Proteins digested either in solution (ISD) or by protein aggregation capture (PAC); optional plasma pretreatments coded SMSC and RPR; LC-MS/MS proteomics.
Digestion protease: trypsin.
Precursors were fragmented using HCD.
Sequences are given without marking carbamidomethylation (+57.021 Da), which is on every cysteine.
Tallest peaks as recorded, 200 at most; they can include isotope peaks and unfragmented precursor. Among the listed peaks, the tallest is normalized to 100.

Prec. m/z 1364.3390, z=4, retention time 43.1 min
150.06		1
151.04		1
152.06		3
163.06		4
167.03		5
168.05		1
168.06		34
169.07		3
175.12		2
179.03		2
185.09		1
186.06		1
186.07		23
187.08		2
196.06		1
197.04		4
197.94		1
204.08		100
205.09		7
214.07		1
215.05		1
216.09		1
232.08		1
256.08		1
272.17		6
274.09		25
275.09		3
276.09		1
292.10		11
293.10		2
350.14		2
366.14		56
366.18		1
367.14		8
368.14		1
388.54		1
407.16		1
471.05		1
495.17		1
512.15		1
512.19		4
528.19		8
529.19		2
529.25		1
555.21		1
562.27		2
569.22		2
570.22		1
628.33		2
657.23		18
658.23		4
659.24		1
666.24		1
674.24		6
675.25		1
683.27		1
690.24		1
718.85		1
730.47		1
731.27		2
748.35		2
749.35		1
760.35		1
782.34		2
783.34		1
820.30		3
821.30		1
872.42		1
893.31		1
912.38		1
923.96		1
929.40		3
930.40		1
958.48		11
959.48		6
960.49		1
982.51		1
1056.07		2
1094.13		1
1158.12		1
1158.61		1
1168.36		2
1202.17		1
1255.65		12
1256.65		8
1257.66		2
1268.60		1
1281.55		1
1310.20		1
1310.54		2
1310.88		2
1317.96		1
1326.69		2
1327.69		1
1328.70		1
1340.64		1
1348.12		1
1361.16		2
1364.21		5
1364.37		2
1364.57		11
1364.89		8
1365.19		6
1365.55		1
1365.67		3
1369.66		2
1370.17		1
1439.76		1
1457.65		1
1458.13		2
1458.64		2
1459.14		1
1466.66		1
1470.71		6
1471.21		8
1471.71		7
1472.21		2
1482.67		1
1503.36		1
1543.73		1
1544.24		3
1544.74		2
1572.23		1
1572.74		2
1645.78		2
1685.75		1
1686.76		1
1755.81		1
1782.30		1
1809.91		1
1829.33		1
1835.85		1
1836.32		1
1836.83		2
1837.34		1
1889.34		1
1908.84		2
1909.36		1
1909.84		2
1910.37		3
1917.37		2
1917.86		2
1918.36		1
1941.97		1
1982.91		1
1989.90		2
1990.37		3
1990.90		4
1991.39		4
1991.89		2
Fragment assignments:
y1	175.12
y5	562.27
y6	748.35
y8	958.48
y11	1255.65
y11++	628.33
y12	1326.69
y13	1439.76
b5	555.21
b6	683.27
b7	782.34
b8	929.40
b14	1482.67
b8-NH3	912.38
HexNAc-2H2O	168.06
HexNAc-H2O	186.07
HexNAc	204.08
NeuAc-H2O	274.09
NeuAc	292.10
HexHexNAc	366.14
HexHexNAcFuc	512.19
Hex2HexNAc	528.19
HexHexNAcNeuAc	657.23
Y1++	1470.71
Y1+Fuc++	1543.73
Y2++	1572.23
internal PS	185.09
HexNAc-2H2O isotope	169.07
HexNAc-H2O isotope	187.08
HexNAc isotope	205.09
NeuAc-H2O isotope	275.09
NeuAc-H2O 2nd isotope	276.09
NeuAc isotope	293.10
HexHexNAc isotope	367.14
HexHexNAc 2nd isotope	368.14
Hex2HexNAc isotope	529.19
HexHexNAcNeuAc isotope	658.23
HexHexNAcNeuAc 2nd isotope	659.24
y6 isotope	749.35
b7 isotope	783.34
b8 isotope	930.40
y8 isotope	959.48
y8 2nd isotope	960.49
y11 isotope	1256.65
y11 2nd isotope	1257.66
y12 isotope	1327.69
y12 2nd isotope	1328.70
Y1++ isotope	1471.21
Y1++ 2nd isotope	1471.71
Y1++ 3rd isotope	1472.21
Y2++ isotope	1572.74
Match: NPNNDQVFPN[Glycan:HexNAc5Hex6Fuc1NeuAc2]GTLAPSIPIWGGSWR as its M+1 isotope [90%]
Bonds covered: 11 of 24 | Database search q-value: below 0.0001 | Precursor neutral mass: 5453.327 Da (M+1 peak) | Order not shown by the fragments: N1-D5, P9-T12, P15-I17, P18-I19, G21-W24